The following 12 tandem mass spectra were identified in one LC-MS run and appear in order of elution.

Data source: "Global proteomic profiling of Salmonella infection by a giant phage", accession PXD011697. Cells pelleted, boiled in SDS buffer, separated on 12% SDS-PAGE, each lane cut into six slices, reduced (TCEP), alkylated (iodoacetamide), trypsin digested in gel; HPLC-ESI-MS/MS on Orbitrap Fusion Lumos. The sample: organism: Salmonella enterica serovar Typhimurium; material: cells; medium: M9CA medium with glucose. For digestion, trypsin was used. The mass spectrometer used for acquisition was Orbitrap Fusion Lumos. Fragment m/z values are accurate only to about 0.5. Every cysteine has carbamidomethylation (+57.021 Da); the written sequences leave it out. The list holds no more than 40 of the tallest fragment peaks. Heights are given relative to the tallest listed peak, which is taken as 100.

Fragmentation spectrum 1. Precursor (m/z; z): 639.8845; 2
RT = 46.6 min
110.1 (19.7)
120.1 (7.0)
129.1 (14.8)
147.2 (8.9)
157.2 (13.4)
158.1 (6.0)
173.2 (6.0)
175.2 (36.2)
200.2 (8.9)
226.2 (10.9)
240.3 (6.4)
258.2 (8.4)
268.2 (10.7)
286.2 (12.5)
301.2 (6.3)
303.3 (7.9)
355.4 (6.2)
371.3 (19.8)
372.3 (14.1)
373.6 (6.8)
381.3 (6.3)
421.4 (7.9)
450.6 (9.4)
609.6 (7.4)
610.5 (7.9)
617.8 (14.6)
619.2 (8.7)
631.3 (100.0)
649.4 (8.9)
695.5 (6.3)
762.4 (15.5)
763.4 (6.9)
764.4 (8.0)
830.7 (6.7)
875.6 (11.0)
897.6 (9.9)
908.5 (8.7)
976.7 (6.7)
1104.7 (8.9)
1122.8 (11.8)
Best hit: RPQPGLLLTQR (high)
Elemental formula: C56H99N19O15; Explained intensity: 35%; Cleavages seen: 7 of 10; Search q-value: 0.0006
Fragment ions:
* 175.2 = y1+ +R
* 303.3 = y2+ +Q
* 897.6 = y8+
* 1122.8 = y10+ +PQ
* 649.4 = b6+
* 762.4 = b7+ +L
* 875.6 = b8+ +L
* 976.7 = b9+ +T
* 1104.7 = b10+ +Q
* 157.2 = y1-H2O+
* 286.2 = y2-NH3+
* 129.1 = a1+
* 226.2 = a2+
* 763.4 = b7+ M+1

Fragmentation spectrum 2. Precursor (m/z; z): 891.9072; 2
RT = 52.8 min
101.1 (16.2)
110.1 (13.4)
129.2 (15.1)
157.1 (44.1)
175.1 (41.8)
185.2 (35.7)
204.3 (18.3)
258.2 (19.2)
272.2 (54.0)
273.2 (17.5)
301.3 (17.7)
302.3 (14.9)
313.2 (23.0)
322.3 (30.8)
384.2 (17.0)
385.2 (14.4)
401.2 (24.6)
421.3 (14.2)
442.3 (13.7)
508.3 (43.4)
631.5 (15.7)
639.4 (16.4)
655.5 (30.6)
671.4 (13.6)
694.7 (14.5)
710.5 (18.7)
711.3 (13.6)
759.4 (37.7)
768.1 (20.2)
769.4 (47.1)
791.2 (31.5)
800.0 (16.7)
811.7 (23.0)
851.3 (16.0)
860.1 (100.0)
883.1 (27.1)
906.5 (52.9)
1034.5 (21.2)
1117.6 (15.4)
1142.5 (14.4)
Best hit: ALQECM[Oxidation]QHNFSVFR (high)
Elemental formula: C76H115N23O23S2; Explained intensity: 45%; Cleavages seen: 11 of 13; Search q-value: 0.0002
Fragment ions:
* 175.1 = y1+ +R
* 322.3 = y2+ +F
* 421.3 = y3+ +V
* 508.3 = y4+ +S
* 655.5 = y5+ +F
* 769.4 = y6+ +N
* 906.5 = y7+ +H
* 1034.5 = y8+ +Q
* 671.4 = y10++ +CM[Oxidation]
* 800.0 = y12++ +QE
* 185.2 = b2+ +AL
* 313.2 = b3+ +Q
* 442.3 = b4+ +E
* 157.1 = a2+ or y1-H2O+
* 883.1 = prec-H2O++
* 110.1 = imm(H)

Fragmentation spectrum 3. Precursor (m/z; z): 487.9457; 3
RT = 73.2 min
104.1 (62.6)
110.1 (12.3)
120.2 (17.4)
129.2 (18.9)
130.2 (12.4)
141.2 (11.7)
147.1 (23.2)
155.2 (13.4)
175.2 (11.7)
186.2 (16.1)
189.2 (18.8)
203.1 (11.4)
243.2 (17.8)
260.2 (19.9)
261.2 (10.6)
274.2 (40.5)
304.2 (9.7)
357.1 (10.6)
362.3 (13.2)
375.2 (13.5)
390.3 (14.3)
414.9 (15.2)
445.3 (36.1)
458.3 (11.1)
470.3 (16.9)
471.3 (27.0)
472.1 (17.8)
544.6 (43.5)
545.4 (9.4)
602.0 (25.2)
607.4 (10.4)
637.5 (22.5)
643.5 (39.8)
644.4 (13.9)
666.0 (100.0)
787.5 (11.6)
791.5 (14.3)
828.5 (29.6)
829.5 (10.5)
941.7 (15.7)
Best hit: MGANFLKVVNQIK (high)
Elemental formula: C66H112N18O17S; Explained intensity: 56%; Cleavages seen: 7 of 12; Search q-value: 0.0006
Fragment ions:
* 147.1 = y1+ +K
* 260.2 = y2+ +I
* 828.5 = y7+
* 414.9 = y7++
* 941.7 = y8+ +L
* 471.3 = y8++
* 544.6 = y9++ +F
* 637.5 = y11++ +AN
* 666.0 = y12++ +G
* 189.2 = b2+ +MG
* 129.2 = y1-H2O+
* 243.2 = y2-NH3+
* 357.1 = b4-NH3+
* 602.0 = b11++ or y10++
* 104.1 = imm(M)
* 120.2 = imm(F)
* 829.5 = y7+ M+1

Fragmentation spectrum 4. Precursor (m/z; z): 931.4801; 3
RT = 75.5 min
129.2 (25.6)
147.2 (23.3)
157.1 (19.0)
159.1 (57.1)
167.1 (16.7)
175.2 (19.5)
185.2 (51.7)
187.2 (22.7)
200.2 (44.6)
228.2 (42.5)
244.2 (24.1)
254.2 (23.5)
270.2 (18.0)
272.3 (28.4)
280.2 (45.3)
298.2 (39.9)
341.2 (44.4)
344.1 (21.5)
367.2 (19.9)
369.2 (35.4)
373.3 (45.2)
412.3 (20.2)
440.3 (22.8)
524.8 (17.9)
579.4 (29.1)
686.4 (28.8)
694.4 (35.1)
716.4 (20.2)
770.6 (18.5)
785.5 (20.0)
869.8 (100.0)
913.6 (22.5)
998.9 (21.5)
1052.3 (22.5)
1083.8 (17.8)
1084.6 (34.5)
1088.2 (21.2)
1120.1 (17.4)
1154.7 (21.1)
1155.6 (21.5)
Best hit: SVPSIAAGNAASHAIGLGQM[Oxidation]NLHGYLAR (fairly high)
Elemental formula: C120H194N38O37S; Explained intensity: 33%; Cleavages seen: 6 of 27; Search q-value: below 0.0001
Fragment ions:
* 175.2 = y1+ +R
* 579.4 = y5+
* 716.4 = y6+ +H
* 998.9 = y19++
* 770.6 = y23+++
* 869.8 = y26+++ +PSI
* 187.2 = b2+ +SV
* 157.1 = y1-H2O+
* 228.2 = y2-H2O+
* 341.2 = y3-H2O+
* 159.1 = a2+

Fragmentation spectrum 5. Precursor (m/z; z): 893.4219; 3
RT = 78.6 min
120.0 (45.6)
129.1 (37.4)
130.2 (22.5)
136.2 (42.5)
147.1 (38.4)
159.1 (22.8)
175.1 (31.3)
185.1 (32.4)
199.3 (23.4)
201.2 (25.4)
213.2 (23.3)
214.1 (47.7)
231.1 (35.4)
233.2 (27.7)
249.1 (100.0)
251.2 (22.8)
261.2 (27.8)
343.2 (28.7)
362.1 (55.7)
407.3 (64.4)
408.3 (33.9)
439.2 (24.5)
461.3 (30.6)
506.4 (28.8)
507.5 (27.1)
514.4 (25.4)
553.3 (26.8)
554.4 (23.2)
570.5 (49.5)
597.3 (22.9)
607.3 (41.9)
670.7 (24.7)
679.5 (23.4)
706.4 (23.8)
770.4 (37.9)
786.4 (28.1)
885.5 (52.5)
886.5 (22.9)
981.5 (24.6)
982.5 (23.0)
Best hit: TM[Oxidation]LVSTHNLGSVTEFCDYTVM[Oxidation]IK (high)
Elemental formula: C115H184N28O39S3; Explained intensity: 54%; Cleavages seen: 11 of 22; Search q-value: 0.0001
Fragment ions:
* 147.1 = y1+ +K
* 407.3 = y3+ +M[Oxidation]I
* 506.4 = y4+ +V
* 607.3 = y5+ +T
* 770.4 = y6+ +Y
* 885.5 = y7+ +D
* 249.1 = b2+ +TM[Oxidation]
* 362.1 = b3+ +L
* 461.3 = b4+ +V
* 786.4 = b7+ +STH
* 679.5 = b13++
* 129.1 = y1-H2O+
* 570.5 = b11-H2O++
* 231.1 = b2-H2O+ or b4++
* 120.0 = imm(F)
* 136.2 = imm(Y)
* 886.5 = y7+ M+1

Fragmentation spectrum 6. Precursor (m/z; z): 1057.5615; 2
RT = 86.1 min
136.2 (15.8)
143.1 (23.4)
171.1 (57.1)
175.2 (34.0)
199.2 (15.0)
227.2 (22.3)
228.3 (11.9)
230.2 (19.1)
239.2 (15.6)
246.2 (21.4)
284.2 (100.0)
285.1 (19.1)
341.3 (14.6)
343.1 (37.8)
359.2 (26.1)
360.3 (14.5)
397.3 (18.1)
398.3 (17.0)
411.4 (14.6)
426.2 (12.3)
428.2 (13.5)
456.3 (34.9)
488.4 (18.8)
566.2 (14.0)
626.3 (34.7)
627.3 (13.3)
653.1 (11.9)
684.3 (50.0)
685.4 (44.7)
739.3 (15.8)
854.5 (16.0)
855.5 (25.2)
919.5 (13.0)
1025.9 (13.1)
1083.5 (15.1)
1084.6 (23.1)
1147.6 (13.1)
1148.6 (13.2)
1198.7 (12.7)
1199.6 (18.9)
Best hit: AVLLGGDILDTQSM[Oxidation]PVELAR (high)
Elemental formula: C91H156N24O31S; Explained intensity: 49%; Cleavages seen: 11 of 19; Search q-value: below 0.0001
Fragment ions:
* 175.2 = y1+ +R
* 246.2 = y2+ +A
* 359.2 = y3+ +L
* 488.4 = y4+ +E
* 684.3 = y6+ +PV
* 1147.6 = y10+
* 171.1 = b2+ +AV
* 284.2 = b3+ +L
* 397.3 = b4+ +L
* 626.3 = b7+ +GGD
* 739.3 = b8+ +I
* 341.3 = y3-H2O+
* 143.1 = a2+
* 426.2 = a5+
* 627.3 = b7+ M+1

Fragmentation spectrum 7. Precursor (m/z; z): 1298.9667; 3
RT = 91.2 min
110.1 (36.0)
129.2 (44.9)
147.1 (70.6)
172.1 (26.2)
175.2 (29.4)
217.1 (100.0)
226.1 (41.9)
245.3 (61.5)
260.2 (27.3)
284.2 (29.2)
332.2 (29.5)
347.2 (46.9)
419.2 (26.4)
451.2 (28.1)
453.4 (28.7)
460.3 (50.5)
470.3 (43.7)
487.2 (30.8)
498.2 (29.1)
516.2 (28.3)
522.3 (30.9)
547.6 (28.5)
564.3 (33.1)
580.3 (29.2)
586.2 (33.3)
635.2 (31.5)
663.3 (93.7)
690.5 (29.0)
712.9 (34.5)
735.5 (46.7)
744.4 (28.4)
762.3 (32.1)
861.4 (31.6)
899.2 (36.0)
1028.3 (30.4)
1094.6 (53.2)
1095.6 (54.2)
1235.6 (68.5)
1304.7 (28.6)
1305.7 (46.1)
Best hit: MLSSDEVVNATGHPVGGVCPFGLEHPLPVYCDISLK (fairly high)
Elemental formula: C172H268N44O53S3; Explained intensity: 54%; Cleavages seen: 13 of 35; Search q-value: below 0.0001
Fragment ions:
* 147.1 = y1+ +K
* 260.2 = y2+ +L
* 347.2 = y3+ +S
* 460.3 = y4+ +I
* 735.5 = y6+ +CD
* 1094.6 = y9+ +PVY
* 547.6 = y9++
* 1304.7 = y11+ +PL
* 245.3 = b2+ +ML
* 332.2 = b3+ +S
* 419.2 = b4+ +S
* 663.3 = b6+ +DE
* 762.3 = b7+ +V
* 861.4 = b8+ +V
* 129.2 = y1-H2O+
* 516.2 = b5-H2O+
* 744.4 = b7-H2O+
* 217.1 = a2+
* 110.1 = imm(H)

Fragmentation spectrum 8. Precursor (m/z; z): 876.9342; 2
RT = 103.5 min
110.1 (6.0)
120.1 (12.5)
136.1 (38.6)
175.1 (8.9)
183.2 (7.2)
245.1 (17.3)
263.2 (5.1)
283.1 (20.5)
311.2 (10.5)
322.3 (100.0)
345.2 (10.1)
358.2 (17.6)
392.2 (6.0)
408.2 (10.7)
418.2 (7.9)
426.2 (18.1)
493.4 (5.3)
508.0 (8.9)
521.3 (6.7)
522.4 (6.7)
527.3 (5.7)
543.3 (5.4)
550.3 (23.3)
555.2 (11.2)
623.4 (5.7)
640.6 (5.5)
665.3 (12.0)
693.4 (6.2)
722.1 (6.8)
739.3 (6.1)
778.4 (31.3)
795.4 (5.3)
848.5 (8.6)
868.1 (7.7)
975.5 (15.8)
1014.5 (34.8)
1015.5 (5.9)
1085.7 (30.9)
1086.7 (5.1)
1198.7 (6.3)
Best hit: YFDELAHVLDLDFR (high)
Elemental formula: C82H117N19O24; Explained intensity: 74%; Cleavages seen: 11 of 13; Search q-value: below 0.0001
Fragment ions:
* 175.1 = y1+ +R
* 322.3 = y2+ +F
* 550.3 = y4+ +LD
* 665.3 = y5+ +D
* 778.4 = y6+ +L
* 1014.5 = y8+ +HV
* 508.0 = y8++
* 1085.7 = y9+ +A
* 543.3 = y9++
* 1198.7 = y10+ +L
* 722.1 = y12++ +DE
* 795.4 = y13++ +F
* 311.2 = b2+ +YF
* 426.2 = b3+ +D
* 555.2 = b4+ +E
* 739.3 = b6+ +LA
* 975.5 = b8+ +HV
* 408.2 = b3-H2O+
* 283.1 = a2+
* 527.3 = a4+
* 848.5 = a7+
* 868.1 = prec-H2O++
* 110.1 = imm(H)
* 120.1 = imm(F)
* 1015.5 = y8+ M+1
* 1086.7 = y9+ M+1

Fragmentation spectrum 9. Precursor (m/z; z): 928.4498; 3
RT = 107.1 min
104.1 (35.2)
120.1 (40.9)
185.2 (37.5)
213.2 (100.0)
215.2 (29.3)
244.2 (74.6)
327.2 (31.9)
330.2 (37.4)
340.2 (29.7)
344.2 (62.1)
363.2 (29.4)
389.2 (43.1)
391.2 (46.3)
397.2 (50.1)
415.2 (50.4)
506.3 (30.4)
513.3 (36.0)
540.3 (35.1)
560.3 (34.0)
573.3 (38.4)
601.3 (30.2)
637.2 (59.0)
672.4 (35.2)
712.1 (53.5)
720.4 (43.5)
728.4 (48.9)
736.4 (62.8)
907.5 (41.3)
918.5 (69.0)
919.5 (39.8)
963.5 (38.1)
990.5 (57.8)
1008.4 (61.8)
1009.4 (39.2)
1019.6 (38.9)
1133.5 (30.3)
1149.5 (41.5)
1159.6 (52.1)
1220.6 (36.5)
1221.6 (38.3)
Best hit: YPLADYALTPDMAIVDANLVMDM[Oxidation]PK (fairly high)
Elemental formula: C124H195N27O39S3; Explained intensity: 40%; Cleavages seen: 12 of 24; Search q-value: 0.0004
Fragment ions:
* 244.2 = y2+ +PK
* 391.2 = y3+ +M[Oxidation]
* 506.3 = y4+ +D
* 637.2 = y5+ +M
* 736.4 = y6+ +V
* 963.5 = y8+ +NL
* 1149.5 = y10+ +DA
* 560.3 = b5+
* 907.5 = b8+ +YAL
* 1008.4 = b9+ +T
* 1220.6 = b11+ +PD
* 712.1 = b13++ +MA
* 990.5 = b9-H2O+
* 104.1 = imm(M)
* 1009.4 = b9+ M+1

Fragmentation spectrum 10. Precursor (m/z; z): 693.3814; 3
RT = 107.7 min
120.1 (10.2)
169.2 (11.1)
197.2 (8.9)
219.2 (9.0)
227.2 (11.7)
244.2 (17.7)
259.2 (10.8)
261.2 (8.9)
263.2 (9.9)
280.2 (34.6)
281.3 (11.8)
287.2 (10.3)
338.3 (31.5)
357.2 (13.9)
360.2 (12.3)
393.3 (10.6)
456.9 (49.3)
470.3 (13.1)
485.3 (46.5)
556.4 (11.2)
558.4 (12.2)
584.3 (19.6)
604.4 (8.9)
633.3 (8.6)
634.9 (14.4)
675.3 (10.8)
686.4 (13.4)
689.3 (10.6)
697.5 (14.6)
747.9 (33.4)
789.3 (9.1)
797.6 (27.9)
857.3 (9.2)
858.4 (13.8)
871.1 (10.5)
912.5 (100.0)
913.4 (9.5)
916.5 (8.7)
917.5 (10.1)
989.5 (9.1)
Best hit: [Gln->pyro-Glu]-QLLM[Oxidation]VLLENIPEQSARPK (high)
Elemental formula: C92H156N24O28S; Explained intensity: 62%; Cleavages seen: 9 of 17; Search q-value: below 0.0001
Fragment ions:
* 244.2 = y2+ +PK
* 558.4 = y5+ +SAR
* 686.4 = y6+ +Q
* 912.5 = y8+ +PE
* 456.9 = y8++
* 634.9 = y11++ +ENI
* 747.9 = y13++ +LL
* 871.1 = y15++ +M[Oxidation]V
* 338.3 = b3+ +[Gln->pyro-Glu]-QLL
* 485.3 = b4+ +M[Oxidation]
* 584.3 = b5+ +V
* 697.5 = b6+ +L
* 227.2 = y2-NH3+
* 197.2 = a2+
* 556.4 = a5+
* 797.6 = y14++ or y7-H2O+
* 913.4 = y8+ M+1

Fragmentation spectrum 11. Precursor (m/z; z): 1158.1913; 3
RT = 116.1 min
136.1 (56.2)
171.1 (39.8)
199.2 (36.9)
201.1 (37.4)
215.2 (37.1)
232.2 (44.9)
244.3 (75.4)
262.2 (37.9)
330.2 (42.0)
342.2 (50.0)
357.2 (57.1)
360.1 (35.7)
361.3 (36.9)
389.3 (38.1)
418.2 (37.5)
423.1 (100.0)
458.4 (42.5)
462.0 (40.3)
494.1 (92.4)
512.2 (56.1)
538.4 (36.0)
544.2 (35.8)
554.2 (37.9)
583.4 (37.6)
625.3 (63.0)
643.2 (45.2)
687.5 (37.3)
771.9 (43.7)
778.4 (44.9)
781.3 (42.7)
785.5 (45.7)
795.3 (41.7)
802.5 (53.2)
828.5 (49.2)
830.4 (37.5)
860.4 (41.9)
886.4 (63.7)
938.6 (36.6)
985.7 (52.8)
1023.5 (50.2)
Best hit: [Gln->pyro-Glu]-QDLTALNFVTIDSASTEDMDDALYAEELADGR (fairly high)
Elemental formula: C147H226N36O59S; Explained intensity: 27%; Cleavages seen: 7 of 31; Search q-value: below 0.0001
Fragment ions:
* 232.2 = y2+ +GR
* 418.2 = y4+ +AD
* 860.4 = y8+
* 1023.5 = y9+ +Y
* 512.2 = b5+
* 625.3 = b6+ +L
* 886.4 = b8+ +NF
* 423.1 = b4-H2O+
* 136.1 = imm(Y)

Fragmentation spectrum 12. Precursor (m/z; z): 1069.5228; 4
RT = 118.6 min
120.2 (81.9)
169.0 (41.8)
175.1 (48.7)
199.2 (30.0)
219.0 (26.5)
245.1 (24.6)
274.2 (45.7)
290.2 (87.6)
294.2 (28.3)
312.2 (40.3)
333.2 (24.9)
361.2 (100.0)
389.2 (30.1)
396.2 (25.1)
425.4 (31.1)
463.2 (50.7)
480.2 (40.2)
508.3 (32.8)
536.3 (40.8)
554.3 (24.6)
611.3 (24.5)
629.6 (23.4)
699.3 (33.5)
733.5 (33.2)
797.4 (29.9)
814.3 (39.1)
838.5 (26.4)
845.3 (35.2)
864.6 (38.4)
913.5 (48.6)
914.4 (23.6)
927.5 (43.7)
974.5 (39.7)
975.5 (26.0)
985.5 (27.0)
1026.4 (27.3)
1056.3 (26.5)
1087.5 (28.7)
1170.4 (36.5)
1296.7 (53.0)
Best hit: SFLESHLVLNNDNENPAIPTILEGLNFLNENNYM[Oxidation]DVR (fairly high)
Elemental formula: C187H288N50O63S; Explained intensity: 35%; Cleavages seen: 11 of 36; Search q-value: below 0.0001
Fragment ions:
* 175.1 = y1+ +R
* 274.2 = y2+ +V
* 389.2 = y3+ +D
* 536.3 = y4+ +M[Oxidation]
* 699.3 = y5+ +Y
* 927.5 = y7+ +NN
* 1056.3 = y8+ +E
* 1170.4 = y9+ +N
* 814.3 = b7+
* 913.5 = b8+ +V
* 1026.4 = b9+ +L
* 120.2 = imm(F)
* 914.4 = b8+ M+1